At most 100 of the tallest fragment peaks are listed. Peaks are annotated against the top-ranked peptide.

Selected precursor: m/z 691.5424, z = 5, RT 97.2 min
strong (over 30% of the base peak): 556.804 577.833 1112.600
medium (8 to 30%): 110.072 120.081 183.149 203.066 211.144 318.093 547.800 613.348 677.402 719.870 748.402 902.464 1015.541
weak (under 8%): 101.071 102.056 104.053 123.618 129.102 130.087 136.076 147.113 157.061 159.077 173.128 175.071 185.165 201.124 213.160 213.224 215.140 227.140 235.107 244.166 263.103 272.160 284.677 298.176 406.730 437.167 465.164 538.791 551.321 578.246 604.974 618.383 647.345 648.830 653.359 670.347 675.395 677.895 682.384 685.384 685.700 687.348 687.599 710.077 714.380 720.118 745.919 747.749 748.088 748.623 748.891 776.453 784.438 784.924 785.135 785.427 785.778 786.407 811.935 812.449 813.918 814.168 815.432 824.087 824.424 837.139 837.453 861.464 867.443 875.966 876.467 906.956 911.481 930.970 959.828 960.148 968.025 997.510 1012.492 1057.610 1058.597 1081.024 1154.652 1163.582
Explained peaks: [(147.11, "y1+"), (675.40, "y6+"), (812.45, "y7+"), (406.73, "y7++"), (745.92, "y13++"), (875.97, "y15++"), (911.48, "y16++"), (968.03, "y17++"), (203.07, "b2+"), (318.09, "b3+"), (465.16, "b4+"), (578.25, "b5+"), (129.10, "y1-H2O+"), (130.09, "y1-NH3+"), (867.44, "y15-NH3++"), (175.07, "a2+"), (437.17, "a4+"), (102.06, "Imm-E"), (104.05, "Imm-M"), (110.07, "Imm-H"), (120.08, "Imm-F"), (136.08, "Imm-Y"), (876.47, "y15++ iso1")]
Peptide: SDDFLLGNHGYDNALAEMHPIFLAHGPAFRK, 90%
PTMs: none
Formula: C157H229N43O44S
Monoisotopic mass: 3452.6724 Da
Explained intensity: 20%
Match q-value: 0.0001
Source protein: Ectonucleotide pyrophosphatase/phosphodiesterase family member 5 (Enpp5, Q9EQG7)
Position in protein: 331-361
Precursor neutral mass: 3452.676 Da
Probable co-eluting peptide: TGLPLSTYFSAVK (2+, m/z 692.38): b2+ 159.08, b3+ 272.16, y5+ 551.32, y6+ 714.38, y7+ 815.43, y8+ 902.46, y9+ 1015.54, y10+ 1112.60

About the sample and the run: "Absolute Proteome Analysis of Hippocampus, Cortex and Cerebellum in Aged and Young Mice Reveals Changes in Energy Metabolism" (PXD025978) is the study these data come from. Sample from Mus musculus. Label-free total protein approach proteomics comparing young (1 month) and aged (22 month) mouse brains. Hippocampus, frontal cortex and cerebellum from five animals per age group were analysed to assess age-related changes in energy metabolism and neurotransmission proteins. Recorded for this sample: strain: C57BL/10J; extract: SDS lysate, MED FASP LysC and trypsin digest. Digestion: trypsin. These are HCD spectra acquired on Q Exactive HF.